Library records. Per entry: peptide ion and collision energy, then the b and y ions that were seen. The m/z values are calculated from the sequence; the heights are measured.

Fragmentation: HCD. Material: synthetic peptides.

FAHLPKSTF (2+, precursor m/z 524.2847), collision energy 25
166.086 | 10 = y1
219.113 | 5 = b2
267.134 | 8 = y2
347.705 | 1 = b6++
354.166 | 2 = y3
356.172 | 41 = b3
415.232 | 100 = y7++
441.745 | 16 = b8++
450.751 | 20 = y8++
469.256 | 30 = b4
482.261 | 2 = y4
579.314 | 55 = y5
692.398 | 27 = y6
694.404 | 3 = b6
781.436 | 4 = b7
829.457 | 9 = y7
882.483 | 6 = b8
900.494 | 2 = y8

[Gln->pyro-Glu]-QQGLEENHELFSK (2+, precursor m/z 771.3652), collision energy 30
147.113 | 37 = y1
234.145 | 100 = y2
240.098 | 28 = b2
297.119 | 96 = b3
381.213 | 62 = y3
410.203 | 40 = b4
437.725 | 3 = y7++
494.297 | 31 = y4
502.246 | 6 = y8++
524.720 | 1 = b9++
539.246 | 14 = b5
566.767 | 16 = y9++
623.340 | 24 = y5
651.820 | 29 = y11++
668.289 | 3 = b6
698.312 | 1 = b12++
760.399 | 23 = y6
874.442 | 25 = y7
919.390 | 14 = b8
1003.484 | 35 = y8
1048.433 | 34 = b9
1132.527 | 33 = y9
1161.517 | 31 = b10
1245.611 | 2 = y10
1302.632 | 6 = y11
1308.585 | 18 = b11
1395.618 | 5 = b12

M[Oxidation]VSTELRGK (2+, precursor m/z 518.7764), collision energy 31
147.113 | 16 = y1
204.134 | 2 = y2
247.111 | 32 = b2
334.143 | 7 = b3
360.235 | 4 = y3
395.725 | 8 = y7++
445.724 | 7 = b8++
473.319 | 9 = y4
602.362 | 11 = y5
703.410 | 23 = y6
790.442 | 100 = y7
833.419 | 3 = b7
889.510 | 9 = y8

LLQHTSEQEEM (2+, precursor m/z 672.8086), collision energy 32
150.058 | 100 = y1
227.175 | 23 = b2
279.101 | 13 = y2
355.234 | 7 = b3
405.211 | 8 = b7++
408.144 | 2 = y3
469.241 | 15 = b8++
492.293 | 25 = b4
533.762 | 10 = b9++
593.341 | 39 = b5
680.373 | 22 = b6
809.415 | 62 = b7
937.474 | 80 = b8
1066.516 | 77 = b9
1118.442 | 3 = y9
1195.559 | 23 = b10

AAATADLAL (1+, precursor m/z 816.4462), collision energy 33
143.081 | 21 = b2
203.139 | 11 = y2
214.119 | 52 = b3
315.166 | 59 = b4
386.203 | 32 = b5
501.230 | 100 = b6
614.314 | 49 = b7